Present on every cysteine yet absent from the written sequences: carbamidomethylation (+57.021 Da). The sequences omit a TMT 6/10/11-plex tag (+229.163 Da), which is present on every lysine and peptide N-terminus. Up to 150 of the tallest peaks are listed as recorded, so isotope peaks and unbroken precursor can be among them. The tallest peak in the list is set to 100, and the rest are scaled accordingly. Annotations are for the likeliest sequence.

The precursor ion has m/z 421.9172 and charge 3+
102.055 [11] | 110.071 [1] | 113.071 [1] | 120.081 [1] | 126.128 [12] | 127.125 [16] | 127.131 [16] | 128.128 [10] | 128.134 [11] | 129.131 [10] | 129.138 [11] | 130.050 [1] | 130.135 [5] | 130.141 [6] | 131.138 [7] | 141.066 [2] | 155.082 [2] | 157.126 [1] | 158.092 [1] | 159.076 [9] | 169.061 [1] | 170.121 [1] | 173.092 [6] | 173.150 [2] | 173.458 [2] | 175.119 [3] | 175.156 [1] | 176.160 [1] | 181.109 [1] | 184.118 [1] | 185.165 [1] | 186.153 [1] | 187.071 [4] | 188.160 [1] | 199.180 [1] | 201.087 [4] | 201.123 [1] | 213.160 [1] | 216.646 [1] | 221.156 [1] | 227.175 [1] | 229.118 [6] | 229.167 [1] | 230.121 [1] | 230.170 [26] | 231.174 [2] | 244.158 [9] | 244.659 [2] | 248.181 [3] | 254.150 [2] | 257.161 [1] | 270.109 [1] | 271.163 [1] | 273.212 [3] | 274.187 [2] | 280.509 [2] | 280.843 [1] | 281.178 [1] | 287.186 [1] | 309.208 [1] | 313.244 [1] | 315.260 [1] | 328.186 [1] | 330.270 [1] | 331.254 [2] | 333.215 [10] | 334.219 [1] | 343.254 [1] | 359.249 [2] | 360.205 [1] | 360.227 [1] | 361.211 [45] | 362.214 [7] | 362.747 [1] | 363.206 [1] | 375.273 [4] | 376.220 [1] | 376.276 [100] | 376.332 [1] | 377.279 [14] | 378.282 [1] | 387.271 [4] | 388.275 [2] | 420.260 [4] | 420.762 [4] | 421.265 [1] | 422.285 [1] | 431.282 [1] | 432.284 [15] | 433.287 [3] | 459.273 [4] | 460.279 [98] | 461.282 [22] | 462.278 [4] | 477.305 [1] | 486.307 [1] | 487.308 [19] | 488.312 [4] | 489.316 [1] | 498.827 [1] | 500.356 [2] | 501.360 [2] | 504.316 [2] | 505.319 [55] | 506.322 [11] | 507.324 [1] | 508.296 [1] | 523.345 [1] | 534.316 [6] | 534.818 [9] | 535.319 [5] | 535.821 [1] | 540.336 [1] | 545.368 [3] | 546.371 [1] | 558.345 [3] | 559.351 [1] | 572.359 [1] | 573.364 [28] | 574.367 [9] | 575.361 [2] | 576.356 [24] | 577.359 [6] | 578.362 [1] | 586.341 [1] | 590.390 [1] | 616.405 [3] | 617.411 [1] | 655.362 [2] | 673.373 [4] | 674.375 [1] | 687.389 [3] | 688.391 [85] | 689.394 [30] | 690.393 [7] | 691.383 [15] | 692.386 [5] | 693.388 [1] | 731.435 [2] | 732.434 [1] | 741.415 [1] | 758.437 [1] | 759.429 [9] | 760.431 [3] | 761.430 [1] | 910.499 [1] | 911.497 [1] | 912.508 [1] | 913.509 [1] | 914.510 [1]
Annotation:
| m/z | ion |
|---|---|
| 376.276 | y1 +K |
| 505.319 | y2 +E |
| 576.356 | y3 +A |
| 691.383 | y4 +D |
| 361.211 | b1 +M |
| 460.279 | b2 +V |
| 573.364 | b3 +L |
| 688.391 | b4 +D |
| 759.429 | b5 +A |
| 359.249 | y1-17 |
| 487.308 | y2-18 |
| 244.158 | y2-18^2 |
| 558.345 | y3-18 |
| 673.373 | y4-18 |
| 741.415 | b5-18 |
| 333.215 | a1 |
| 432.284 | a2 |
| 545.368 | a3 |
| 731.435 | a5 |
| 159.076 | internal-DA-28 |
| 173.092 | internal-AE-28 |
| 185.165 | internal-VL-28 |
| 187.071 | internal-DA |
| 201.087 | internal-AE |
| 201.123 | internal-LD-28 |
| 213.160 | internal-VL |
| 229.118 | internal-LD |
| 328.186 | internal-VLD |
| 102.055 | Imm-E |
| 230.170 | cleaved tag |
| 126.128 | reporter ion |
| 127.125 | reporter ion |
| 127.131 | reporter ion |
| 128.128 | reporter ion |
| 128.134 | reporter ion |
| 129.131 | reporter ion |
| 129.138 | reporter ion |
| 130.135 | reporter ion |
| 130.141 | reporter ion |
| 131.138 | reporter ion |
| 230.121 | internal-LD M+1 |
| 231.174 | cleaved tag M+1 |
| 244.659 | y2-18^2 M+1 |
| 334.219 | a1 M+1 |
| 362.214 | b1 M+1 |
| 377.279 | y1 M+1 |
| 378.282 | y1 M+2 |
| 433.287 | a2 M+1 |
| 461.282 | b2 M+1 |
| 488.312 | y2-18 M+1 |
| 489.316 | y2-18 M+2 |
| 506.322 | y2 M+1 |
| 507.324 | y2 M+2 |
| 546.371 | a3 M+1 |
| 559.351 | y3-18 M+1 |
| 574.367 | b3 M+1 |
| 577.359 | y3 M+1 |
| 578.362 | y3 M+2 |
| 674.375 | y4-18 M+1 |
| 689.394 | b4 M+1 |
| 690.393 | b4 M+2 |
| 692.386 | y4 M+1 |
| 693.388 | y4 M+2 |
| 732.434 | a5 M+1 |
| 760.431 | b5 M+1 |
| 761.430 | b5 M+2 |
Peptide call: MVLDAEK
P(correct): 99%
Modifications: only the fixed ones
Molecular formula: C50[13C]8H100N10[15N]2O16S
Calculated monoisotopic mass: 1262.7310 Da
Precursor mass error: -1.0 ppm
Intensity explained: 87%
Bonds covered: 6 of 6
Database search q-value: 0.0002
Protein: Heat shock 70 kDa protein 1-like (HSPA1L, P34931)
Location: 520-526
Organism: Homo sapiens

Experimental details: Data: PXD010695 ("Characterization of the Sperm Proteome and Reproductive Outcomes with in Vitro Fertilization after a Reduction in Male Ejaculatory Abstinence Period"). Organism: Homo sapiens. Sample conditions: material: sperm from semen; clinical group: normal. Proteins were proteolysed with trypsin. MS instrument: Orbitrap Fusion | fragmentation: HCD.